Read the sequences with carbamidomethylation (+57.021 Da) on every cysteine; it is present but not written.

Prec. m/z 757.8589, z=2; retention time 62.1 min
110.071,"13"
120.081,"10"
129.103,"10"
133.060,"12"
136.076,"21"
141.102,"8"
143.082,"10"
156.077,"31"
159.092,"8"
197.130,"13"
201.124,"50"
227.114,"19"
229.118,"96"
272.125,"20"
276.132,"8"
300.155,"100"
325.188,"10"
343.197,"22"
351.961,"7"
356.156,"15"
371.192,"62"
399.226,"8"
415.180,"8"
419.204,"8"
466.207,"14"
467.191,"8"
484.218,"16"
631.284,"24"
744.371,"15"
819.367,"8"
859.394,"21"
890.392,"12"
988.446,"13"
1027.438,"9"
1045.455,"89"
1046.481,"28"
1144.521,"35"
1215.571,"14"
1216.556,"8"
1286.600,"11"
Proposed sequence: VEAAVGEDLFQEAH - 99%
Chemical formula: C66H99N17O24 | Precursor error: -1.1 ppm | Share of listed intensity explained: 81% | Bonds covered: 11 of 13 | From protein: Glutathione S-transferase theta-1 (GSTT1, P30711) | Residues: 198-211 | Neutral mass: 1513.703 Da | Cleavage: one end was not made by the enzyme
Fragment matches: immonium H at 110.071, immonium F at 120.081, internal-AA at 143.082, y1 at 156.077, a2 at 201.124, y2 at 227.114, b2 at 229.118, internal-EAA at 272.125, internal-FQ at 276.132, b3 at 300.155, a4 at 343.197, y3 at 356.156, b4 at 371.192, internal-GEDL at 415.180, y4-H2O at 466.207, y4-NH3 at 467.191, y4 at 484.218, y5 at 631.284, y6 at 744.371, y7 at 859.394, y9-H2O at 1027.438, y9 at 1045.455, y10 at 1144.521, y11 at 1215.571, y12 at 1286.600

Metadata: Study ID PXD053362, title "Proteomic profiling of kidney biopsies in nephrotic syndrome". Biological source: Homo sapiens. Sample conditions: material: laser-microdissected kidney biopsy tissue (FFPE); clinical group: idiopathic nephrotic syndrome. Enzyme: trypsin. MS/MS on Orbitrap Exploris 480, fragmentation by HCD.